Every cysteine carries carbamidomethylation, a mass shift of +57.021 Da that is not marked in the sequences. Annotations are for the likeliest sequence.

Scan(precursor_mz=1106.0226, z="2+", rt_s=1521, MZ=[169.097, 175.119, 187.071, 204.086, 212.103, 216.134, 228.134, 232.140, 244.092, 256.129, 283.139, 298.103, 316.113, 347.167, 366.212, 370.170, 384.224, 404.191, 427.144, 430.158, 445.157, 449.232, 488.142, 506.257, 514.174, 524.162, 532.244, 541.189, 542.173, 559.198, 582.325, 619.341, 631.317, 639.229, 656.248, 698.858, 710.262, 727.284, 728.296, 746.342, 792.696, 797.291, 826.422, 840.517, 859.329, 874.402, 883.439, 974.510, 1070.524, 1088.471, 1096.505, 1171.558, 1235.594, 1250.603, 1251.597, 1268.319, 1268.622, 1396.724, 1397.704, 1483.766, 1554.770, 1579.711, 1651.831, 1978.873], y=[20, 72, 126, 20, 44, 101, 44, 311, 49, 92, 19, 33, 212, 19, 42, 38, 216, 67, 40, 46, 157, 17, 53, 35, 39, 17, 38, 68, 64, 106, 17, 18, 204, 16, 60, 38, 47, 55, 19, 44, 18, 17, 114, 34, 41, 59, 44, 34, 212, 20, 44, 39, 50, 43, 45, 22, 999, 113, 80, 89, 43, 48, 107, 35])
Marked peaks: 169.097 = int. PA; 175.119 = y1; 187.071 = int. GE; 212.103 = int. NP; 216.134 = int. SK; 228.134 = int. VQ; 232.140 = y2; 244.092 = int. EN; 256.129 = int. PAS; 283.139 = int. NPA; 298.103 = int. GEE-H2O; 316.113 = int. GEE; 347.167 = y3; 370.170 = int. NPAS; 384.224 = int. PASK; 404.191 = y4; 430.158 = int. GEEN; 532.244 = y5; 582.325 = int. PASKPT; 631.317 = y6; 639.229 = b6-H2O; 698.858 = y13++; 710.262 = b7-H2O; 728.296 = b7; 746.342 = y7; 797.291 = b8-H2O; 826.422 = y16++; 874.402 = y8; 883.439 = y17++; 1070.524 = y10; 1171.558 = y11; 1250.603 = y12-H2O; 1251.597 = y12-NH3; 1268.622 = y12; 1396.724 = y13; 1483.766 = y14; 1554.770 = y15; 1651.831 = y16
Candidate: (+43.01)-SGEENPASKPTPVQDVQGDGR 0.85
PTMs: carbamylation on the N-terminus
Formula: C89H143N29O37
Monoisotopic mass: 2210.0200 Da
Intensity explained: 76%
Cleavages seen: 16 of 20
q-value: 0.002
Protein: Platelet-activating factor acetylhydrolase IB subunit alpha1 (PAFAH1B3, Q15102)
Precursor neutral mass: 2210.031 Da
Residues whose order the peaks leave open: S1-E4, P12-V13

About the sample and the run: The sample is from Homo sapiens. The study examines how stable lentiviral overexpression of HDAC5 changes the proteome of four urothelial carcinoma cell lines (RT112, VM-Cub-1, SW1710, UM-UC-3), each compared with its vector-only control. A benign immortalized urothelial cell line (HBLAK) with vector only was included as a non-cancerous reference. Sample details: strain: SW1710; material: cultured cells; genotype: HDAC5 overexpression (lentiviral); health: urothelial carcinoma; medium: DMEM GlutaMAX with 10% fetal calf serum. Digestion enzyme: trypsin. Fragment spectra were generated by HCD and measured on Q Exactive.